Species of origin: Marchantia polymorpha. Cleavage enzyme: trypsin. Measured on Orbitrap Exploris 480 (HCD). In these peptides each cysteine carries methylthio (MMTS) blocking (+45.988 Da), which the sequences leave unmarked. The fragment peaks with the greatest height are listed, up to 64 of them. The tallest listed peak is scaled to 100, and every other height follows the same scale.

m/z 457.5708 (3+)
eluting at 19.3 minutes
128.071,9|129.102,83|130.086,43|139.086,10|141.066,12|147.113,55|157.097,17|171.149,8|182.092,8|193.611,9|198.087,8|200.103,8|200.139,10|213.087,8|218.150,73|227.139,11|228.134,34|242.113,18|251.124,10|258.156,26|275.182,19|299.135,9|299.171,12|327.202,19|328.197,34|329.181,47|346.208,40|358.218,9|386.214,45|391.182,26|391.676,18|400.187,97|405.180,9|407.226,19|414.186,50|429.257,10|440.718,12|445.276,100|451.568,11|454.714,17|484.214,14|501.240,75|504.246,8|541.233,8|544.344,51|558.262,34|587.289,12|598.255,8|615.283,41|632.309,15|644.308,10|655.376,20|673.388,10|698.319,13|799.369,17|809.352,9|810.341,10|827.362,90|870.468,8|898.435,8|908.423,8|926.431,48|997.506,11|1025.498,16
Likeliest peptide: RTQDGGT[-18.0106]EVVQAK
Estimated probability: 0.90
Share of listed intensity explained: 81%
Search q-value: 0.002
Precursor neutral mass: 1369.691 Da
Assigned peaks: y4 (445.276), b8 (827.362), y1-H2O (129.102), b4 (501.240), y2 (218.150), y1 (147.113), y5 (544.344), b8 2+ (414.186), b9 (926.431), y3-NH3 (329.181), b3 (386.214), y1-NH3 (130.086), b6 (615.283), y3 (346.208), int. VQ (228.134), b5 (558.262), y3-H2O (328.197), b2 (258.156), y6-H2O (655.376), int. VVQ (327.202), y8 2+ (407.226), a8 (799.369), b9-H2O 2+ (454.714), b10 (1025.498), b4-NH3 (484.214), b7 (698.319), int. VQA (299.171), int. GT[-18.0106] (141.066), a6 (587.289), a10 (997.506), p-H2O 3+ (451.568), y6 (673.388), b8-NH3 (810.341), b4 2+ (251.124), y2-H2O (200.139), a3 (358.218), b8-H2O 2+ (405.180), b8-H2O (809.352), b3 2+ (193.611), y9 (870.468), b6-NH3 (598.255), b9-H2O (908.423), a9 (898.435), b5-NH3 (541.233), b10-H2O 2+ (504.246), int. QA (200.103), int. T[-18.0106]E (213.087), int. GGT[-18.0106] (198.087)